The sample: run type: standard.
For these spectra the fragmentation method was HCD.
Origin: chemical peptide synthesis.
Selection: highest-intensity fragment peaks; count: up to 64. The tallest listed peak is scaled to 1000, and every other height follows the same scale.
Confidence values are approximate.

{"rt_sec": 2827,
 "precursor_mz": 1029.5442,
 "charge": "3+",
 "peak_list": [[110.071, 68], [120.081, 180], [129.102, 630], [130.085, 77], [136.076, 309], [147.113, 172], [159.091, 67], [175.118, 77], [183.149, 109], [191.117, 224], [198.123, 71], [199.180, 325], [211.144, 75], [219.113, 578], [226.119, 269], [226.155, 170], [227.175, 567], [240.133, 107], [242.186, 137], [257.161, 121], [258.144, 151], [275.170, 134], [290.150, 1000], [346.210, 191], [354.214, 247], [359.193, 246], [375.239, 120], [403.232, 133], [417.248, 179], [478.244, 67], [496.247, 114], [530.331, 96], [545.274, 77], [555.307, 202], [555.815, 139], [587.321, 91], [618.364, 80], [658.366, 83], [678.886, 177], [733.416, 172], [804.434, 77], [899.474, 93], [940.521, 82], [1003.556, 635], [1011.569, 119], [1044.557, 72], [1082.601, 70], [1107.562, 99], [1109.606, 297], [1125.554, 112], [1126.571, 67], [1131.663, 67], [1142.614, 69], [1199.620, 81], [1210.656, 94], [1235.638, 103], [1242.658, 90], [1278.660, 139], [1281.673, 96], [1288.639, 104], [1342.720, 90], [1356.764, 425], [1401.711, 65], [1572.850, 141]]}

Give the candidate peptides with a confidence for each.
AFALKSADFSSYLLSEPQKPFTQLAAQK
Confidence: 99%

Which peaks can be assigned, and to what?
147.113: y1
275.170: y2
346.210: y3
417.248: y4
530.331: y5
1003.556: y9
1131.663: y10
1356.764: y12
678.886: y12^2
1572.850: y14
1199.620: y21^2
1278.660: y23^2
1342.720: y24^2
219.113: b2
290.150: b3
403.232: b4
618.364: b6
804.434: b8
1125.554: b11
1288.639: b12
1401.711: b13
129.102: y1-18
130.085: y1-17
258.144: y2-17
257.161: b5-18^2
1107.562: b11-18
191.117: a2
375.239: a4
198.123: internal-PQ-28
199.180: internal-LL-28
226.119: internal-PQ
226.155: internal-KP
227.175: internal-LL
242.186: internal-LK
354.214: internal-PQK
587.321: internal-PFTQL
120.081: F immonium
136.076: Y immonium